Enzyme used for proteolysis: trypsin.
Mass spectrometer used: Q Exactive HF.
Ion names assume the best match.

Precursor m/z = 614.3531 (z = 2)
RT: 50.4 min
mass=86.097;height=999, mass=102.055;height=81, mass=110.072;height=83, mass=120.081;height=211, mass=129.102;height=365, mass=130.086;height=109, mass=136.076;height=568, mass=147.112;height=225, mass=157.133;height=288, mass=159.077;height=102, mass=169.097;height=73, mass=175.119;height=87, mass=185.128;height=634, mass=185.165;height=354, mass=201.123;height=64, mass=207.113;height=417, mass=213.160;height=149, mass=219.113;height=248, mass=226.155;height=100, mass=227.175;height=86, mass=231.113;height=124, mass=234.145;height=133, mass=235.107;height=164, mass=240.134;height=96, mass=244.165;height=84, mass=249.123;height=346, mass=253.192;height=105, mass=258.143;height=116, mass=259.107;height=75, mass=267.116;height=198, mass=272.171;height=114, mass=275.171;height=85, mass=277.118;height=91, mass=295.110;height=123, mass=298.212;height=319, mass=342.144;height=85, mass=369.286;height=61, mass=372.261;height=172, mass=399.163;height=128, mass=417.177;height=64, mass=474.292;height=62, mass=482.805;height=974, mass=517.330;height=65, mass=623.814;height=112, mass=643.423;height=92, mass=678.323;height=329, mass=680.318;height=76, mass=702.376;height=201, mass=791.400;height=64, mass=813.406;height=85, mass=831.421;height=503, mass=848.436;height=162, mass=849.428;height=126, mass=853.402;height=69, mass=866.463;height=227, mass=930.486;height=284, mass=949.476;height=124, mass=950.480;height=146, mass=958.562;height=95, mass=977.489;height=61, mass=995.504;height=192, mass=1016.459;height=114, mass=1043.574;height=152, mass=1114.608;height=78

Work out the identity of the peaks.
147.112 is y1 +K, 275.171 is y2 +Q, 702.376 is y6, 831.421 is y7 +E, 930.486 is y8 +V, 1043.574 is y9 +L, 1114.608 is y10 +A, 185.128 is b2 +IA, 298.212 is b3 +L, 129.102 is y1-H2O, 130.086 is y1-NH3, 258.143 is y2-NH3, 813.406 is y7-H2O, 157.133 is a2, 86.097 is imm. L/I, 102.055 is imm. E

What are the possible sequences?
IALVEAENLQK, 99%

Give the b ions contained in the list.
b2 and b3.

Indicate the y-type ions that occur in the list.
y1, y2, y6, y7, y8, y9 and y10.

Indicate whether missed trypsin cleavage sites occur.
No missed cleavages.

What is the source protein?
Ig-like domain-containing protein (A0A7M7QQW0), residues 2263 to 2273 (not unique: other genes encoding it, 10).